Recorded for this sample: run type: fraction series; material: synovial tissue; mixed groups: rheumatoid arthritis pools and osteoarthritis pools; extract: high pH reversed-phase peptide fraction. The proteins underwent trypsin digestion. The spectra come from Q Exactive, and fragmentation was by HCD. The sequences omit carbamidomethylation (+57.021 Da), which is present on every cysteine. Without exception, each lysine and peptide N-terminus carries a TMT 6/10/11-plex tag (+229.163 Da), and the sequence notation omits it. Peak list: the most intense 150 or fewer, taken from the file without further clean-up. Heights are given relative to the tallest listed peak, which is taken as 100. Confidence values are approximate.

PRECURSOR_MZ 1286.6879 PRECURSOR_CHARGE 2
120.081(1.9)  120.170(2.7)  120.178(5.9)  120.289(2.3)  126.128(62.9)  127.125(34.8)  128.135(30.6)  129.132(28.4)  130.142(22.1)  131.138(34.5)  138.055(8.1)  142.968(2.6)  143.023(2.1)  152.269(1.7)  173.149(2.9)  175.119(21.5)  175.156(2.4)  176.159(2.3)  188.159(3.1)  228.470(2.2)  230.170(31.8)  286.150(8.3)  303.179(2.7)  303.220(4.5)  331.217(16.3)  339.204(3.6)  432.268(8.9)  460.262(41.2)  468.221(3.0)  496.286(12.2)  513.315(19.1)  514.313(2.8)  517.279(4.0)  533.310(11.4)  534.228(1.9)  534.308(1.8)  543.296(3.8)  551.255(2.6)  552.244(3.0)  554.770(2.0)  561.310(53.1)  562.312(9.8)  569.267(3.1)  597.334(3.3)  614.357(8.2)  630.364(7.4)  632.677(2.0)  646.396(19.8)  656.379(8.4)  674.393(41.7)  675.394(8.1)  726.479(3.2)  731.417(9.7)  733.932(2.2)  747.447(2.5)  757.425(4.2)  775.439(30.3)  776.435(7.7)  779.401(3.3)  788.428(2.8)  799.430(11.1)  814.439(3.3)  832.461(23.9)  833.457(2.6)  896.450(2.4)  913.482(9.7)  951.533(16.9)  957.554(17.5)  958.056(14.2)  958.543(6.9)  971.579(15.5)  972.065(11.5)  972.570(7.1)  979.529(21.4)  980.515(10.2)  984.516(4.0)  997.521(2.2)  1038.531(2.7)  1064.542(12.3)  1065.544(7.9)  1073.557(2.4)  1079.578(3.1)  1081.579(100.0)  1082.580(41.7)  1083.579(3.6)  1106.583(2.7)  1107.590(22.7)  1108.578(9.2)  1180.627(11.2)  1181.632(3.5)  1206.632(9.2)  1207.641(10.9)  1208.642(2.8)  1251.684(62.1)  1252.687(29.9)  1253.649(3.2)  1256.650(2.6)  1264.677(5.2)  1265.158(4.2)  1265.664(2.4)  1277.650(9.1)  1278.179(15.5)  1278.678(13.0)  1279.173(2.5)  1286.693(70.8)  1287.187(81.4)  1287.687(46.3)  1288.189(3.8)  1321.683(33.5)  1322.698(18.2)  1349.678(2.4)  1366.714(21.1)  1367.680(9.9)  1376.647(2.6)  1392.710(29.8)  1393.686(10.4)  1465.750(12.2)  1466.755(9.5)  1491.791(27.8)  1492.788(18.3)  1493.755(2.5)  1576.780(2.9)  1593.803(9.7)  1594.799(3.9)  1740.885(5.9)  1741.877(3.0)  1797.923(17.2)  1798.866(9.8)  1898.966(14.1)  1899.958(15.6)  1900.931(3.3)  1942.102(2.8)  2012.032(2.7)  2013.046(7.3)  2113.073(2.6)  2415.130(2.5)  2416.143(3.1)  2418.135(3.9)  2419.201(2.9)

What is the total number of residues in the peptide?
22 residues.

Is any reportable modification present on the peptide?
No modifications to list.

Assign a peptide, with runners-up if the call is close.
TETITGFQVDAVPANGQTPIQR, 99%

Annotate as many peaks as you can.
y10 at 1081.579 | tag reporter at 126.128 | y12 at 1251.684 | b3 at 561.310 | y10 isotope at 1082.580 | b4 at 674.393 | b2 at 460.262 | tag reporter at 127.125 | tag reporter at 131.138 | b10 at 1321.683 | cleaved tag at 230.170 | tag reporter at 128.135 | b5 at 775.439 | y12 isotope at 1252.687 | b11 at 1392.710 | tag reporter at 129.132 | b12 at 1491.791 | b6 at 832.461 | b8 at 1107.590 | tag reporter at 130.142 | y1 at 175.119 | b7 at 979.529 | y13 at 1366.714 | a4 at 646.396 | y4 at 513.315 | b12 isotope at 1492.788 | y17 at 1797.923 | a7 at 951.533 | b1 at 331.217 | y18 isotope at 1899.958 | p-NH3++ at 1278.179 | y18 at 1898.966 | p-NH3++ isotope at 1278.678 | y10-NH3 at 1064.542 | y14 at 1465.750 | y4-NH3 at 496.286 | a3 at 533.310 | y11 at 1180.627 | y7 at 799.430 | b3 isotope at 562.312 | y8 at 913.482 | y15 at 1593.803 | y14 isotope at 1466.755 | a2 at 432.268 | b4-H2O at 656.379 | y2-NH3 at 286.150 | y5 at 614.357 | b4 isotope at 675.394 | y10-NH3 isotope at 1065.544 | y16 at 1740.885 | a1 at 303.220 | b5-H2O at 757.425 | y9 at 984.516 | y15 isotope at 1594.799 | b3-H2O at 543.296 | y10 2nd isotope at 1083.579 | int PIQ at 339.204 | y11 isotope at 1181.632 | y5-NH3 at 597.334 | b6-H2O at 814.439 | int PANGQT at 569.267 | y16 isotope at 1741.877 | int PANGQ at 468.221 | y15-NH3 at 1576.780 | y15-H2O++ at 788.428 | y4 isotope at 514.313 | y2 at 303.179 | y19 at 2012.032 | b6 isotope at 833.457 | y20 at 2113.073 | a5 at 747.447 | p-NH3++ 2nd isotope at 1279.173 | y13-NH3 at 1349.678 | y8-NH3 at 896.450 | y19-H2O++ at 997.521 | F immonium at 120.081 | a3 isotope at 534.308

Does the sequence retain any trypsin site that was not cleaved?
Missed sites: 0.